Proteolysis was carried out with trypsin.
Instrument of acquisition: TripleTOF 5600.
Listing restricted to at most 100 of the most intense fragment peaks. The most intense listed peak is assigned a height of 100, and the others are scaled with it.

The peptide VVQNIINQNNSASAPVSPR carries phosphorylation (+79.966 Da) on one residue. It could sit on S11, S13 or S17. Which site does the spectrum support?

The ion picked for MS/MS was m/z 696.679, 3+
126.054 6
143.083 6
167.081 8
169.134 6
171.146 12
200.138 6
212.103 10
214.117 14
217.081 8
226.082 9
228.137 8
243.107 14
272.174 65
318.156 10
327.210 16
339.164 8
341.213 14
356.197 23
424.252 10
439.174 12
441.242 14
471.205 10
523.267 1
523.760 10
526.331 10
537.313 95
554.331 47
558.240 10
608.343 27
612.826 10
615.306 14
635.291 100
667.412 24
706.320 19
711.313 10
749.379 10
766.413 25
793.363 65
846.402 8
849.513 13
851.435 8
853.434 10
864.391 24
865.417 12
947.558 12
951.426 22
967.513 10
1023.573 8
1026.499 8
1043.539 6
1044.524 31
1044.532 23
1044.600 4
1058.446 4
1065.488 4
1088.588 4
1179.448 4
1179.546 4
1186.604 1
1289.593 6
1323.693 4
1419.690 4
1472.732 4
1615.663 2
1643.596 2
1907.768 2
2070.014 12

The modification resides on S17; written in full, VVQNIINQNNSASAPVS[Phospho]PR. A modification at S17 accounts for y3 at 439.174, y5 at 635.291 and y6 at 706.320, whereas one at S13 does not. The site that agrees with y5 at 635.291, y7 at 793.363 and y8 at 864.391 is S17 and not S11.

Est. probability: 0.99
Fragment matches: y2 272.174, y3 439.174, y5 635.291, y6 706.320, y7 793.363, y8 864.391, y9 951.426, y10 1065.488, y13^2 711.313, b4 441.242, b5 554.331, b6 667.412, b9 1023.573, y6-98 608.343, y8-98 766.413, y8-18 846.402, y10-98 967.513, b5-17 537.313, a2 171.146, int(VQ-28) 200.138, int(VQ) 228.137